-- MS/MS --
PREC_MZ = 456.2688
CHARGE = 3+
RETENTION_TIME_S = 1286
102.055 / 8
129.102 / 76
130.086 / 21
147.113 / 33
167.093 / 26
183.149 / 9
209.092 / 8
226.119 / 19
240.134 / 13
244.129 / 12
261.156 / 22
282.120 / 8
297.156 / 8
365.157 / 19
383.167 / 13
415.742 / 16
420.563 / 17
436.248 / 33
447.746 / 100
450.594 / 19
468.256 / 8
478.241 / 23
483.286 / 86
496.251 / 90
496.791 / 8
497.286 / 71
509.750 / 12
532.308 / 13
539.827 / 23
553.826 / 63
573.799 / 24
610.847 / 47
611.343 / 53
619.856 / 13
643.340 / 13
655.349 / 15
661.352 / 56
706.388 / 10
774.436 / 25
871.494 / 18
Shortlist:
* [Carbamidomethyl]-RRPIEANVINK - 0.15
* RRPIE[Carbamidomethyl]ANVINK - 0.15
* other - 0.70
The fragments leave the site open.
Measured neutral mass: 1365.785 Da
Annotated peaks under the best match: 102.055 = imm(E), 129.102 = y1-H2O+, 130.086 = y1-NH3+, 147.113 = y1+, 244.129 = y2-NH3+, 261.156 = y2+, 447.746 = b7++, 450.594 = prec-NH3+++, 497.286 = b8++, 553.826 = b9++, 610.847 = b10++, 611.343 = b10++ 13C

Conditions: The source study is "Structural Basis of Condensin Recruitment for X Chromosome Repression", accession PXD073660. Origin (species): Caenorhabditis elegans. Experimental condition: treatment: BS3 cross-linking; dose: 0.5 mM BS3; extract: in-gel trypsin digest of cross-linked bands. The digestion used trypsin. Which instrument? Orbitrap Ascend.